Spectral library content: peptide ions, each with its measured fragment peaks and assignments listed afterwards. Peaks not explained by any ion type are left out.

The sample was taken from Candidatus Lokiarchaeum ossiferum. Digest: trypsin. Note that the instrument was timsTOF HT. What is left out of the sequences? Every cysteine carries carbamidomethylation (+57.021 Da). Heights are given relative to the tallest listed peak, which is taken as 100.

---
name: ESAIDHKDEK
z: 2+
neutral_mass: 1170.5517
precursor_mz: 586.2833
ms2:
  258.144: 5  # y_2-H2O
  266.160: 4  # internal HK
  276.153: 17  # y_2
  288.118: 5  # b_3
  300.154: 7  # internal AID
  442.725: 6  # y_7^2+
  469.240: 5  # y_8-H2O^2+
  478.245: 6  # y_8^2+
  498.211: 4  # b_5-H2O
  504.220: 4  # b_9-H2O^2+
  510.232: 3  # internal HKDE
  512.759: 7  # y_9-H2O^2+
  521.760: 12  # y_9^2+
  577.280: 100  # parent-H2O^2+
  656.342: 20  # y_5
  753.357: 3  # y_6-H2O
  771.363: 57  # y_6
  866.437: 4  # y_7-H2O
  867.437: 4  # y_7-NH3
  878.402: 25  # b_8-H2O
  879.390: 4  # b_8-NH3
  884.448: 25  # y_7
  896.414: 13  # b_8
  955.489: 9  # y_8
  1008.437: 3  # b_9-NH3
  1025.460: 9  # b_9
Chance of being right: 99%